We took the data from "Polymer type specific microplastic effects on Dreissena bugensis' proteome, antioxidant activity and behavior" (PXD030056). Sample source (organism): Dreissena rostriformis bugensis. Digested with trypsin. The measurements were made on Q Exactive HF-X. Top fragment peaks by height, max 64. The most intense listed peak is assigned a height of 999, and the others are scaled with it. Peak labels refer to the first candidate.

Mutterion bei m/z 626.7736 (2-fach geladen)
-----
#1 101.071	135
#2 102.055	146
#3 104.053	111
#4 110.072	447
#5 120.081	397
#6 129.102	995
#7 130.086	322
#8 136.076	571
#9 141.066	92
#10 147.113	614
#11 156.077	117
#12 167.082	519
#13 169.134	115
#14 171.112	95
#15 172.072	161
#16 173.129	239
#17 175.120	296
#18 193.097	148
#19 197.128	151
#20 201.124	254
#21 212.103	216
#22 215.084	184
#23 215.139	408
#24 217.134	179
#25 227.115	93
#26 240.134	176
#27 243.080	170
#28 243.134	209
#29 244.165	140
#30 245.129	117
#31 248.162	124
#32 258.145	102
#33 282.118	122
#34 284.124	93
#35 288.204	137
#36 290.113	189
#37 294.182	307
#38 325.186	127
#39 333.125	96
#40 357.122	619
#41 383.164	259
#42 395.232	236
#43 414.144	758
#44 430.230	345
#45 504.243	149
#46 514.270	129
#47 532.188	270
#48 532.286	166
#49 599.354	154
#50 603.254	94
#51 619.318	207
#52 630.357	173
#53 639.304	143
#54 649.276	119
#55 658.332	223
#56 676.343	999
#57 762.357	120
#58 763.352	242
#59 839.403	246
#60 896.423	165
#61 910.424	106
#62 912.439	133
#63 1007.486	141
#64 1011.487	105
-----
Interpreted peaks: 101.071 -> imm Q | 104.053 -> imm M | 110.072 -> imm H | 120.081 -> imm F | 129.102 -> y1-18 | 130.086 -> y1-17 | 136.076 -> imm Y | 147.113 -> y1 | 172.072 -> int. NG | 215.084 -> a2 | 243.080 -> b2 | 282.118 -> int. GSH | 294.182 -> y2 | 357.122 -> b3 | 383.164 -> int. GSHT | 395.232 -> y3 | 414.144 -> b4 | 514.270 -> y4-18 | 532.286 -> y4 | 619.318 -> y5 | 658.332 -> y6-18 | 676.343 -> y6 | 839.403 -> y7 | 896.423 -> y8
Candidates, best first:
1) [-17.0265]-QMNGYGSHTFK: 0.99
Modified residues: cyclisation to pyroglutamate on the N-terminus; Error: -1.3 ppm; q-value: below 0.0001; Precursor neutral mass: 1251.533 Da; Order not fixed by the main ion series: Q1-M2